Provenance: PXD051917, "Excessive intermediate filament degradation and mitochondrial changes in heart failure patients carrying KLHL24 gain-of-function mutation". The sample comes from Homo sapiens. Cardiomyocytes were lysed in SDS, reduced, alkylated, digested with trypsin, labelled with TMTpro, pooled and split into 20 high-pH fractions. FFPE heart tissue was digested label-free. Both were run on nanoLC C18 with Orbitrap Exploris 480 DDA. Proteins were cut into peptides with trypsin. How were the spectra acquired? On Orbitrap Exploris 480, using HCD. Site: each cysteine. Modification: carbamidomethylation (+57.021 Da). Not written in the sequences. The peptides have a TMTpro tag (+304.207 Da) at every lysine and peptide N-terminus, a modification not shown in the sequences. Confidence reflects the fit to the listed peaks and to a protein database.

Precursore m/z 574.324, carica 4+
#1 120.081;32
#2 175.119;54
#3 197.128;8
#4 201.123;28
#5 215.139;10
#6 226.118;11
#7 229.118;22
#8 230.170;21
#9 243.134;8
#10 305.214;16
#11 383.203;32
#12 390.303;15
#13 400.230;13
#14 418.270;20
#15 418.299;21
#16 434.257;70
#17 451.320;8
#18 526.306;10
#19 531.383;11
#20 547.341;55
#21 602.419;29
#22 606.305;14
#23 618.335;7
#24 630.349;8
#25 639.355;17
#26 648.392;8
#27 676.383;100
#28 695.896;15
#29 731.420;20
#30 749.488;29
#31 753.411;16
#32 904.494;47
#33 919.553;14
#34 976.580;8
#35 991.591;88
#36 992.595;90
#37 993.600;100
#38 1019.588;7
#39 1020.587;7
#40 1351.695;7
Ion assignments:
175.119,y1
418.270,y4 2+
526.306,y6 2+
639.355,y8 2+
695.896,y9 2+
753.411,y10 2+
434.257,b1
547.341,b2
676.383,b3
904.494,b5
630.349,y8-H2O 2+
648.392,a3
305.214,tag ion
Possible sequences:
- EIEIDIEPTDKVER 99%
PTMs: only the fixed ones | Elemental formula: C88[13C]14H170N20[15N]4O34 | Theoretical neutral mass: 2293.2662 Da | Explained intensity: 40% | Cleavages seen: 9 of 13 | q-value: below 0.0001 | From protein: Ubiquitin-like protein NEDD8 (NEDD8, Q15843) | Position in protein: 12-25 | Protein's organism: Homo sapiens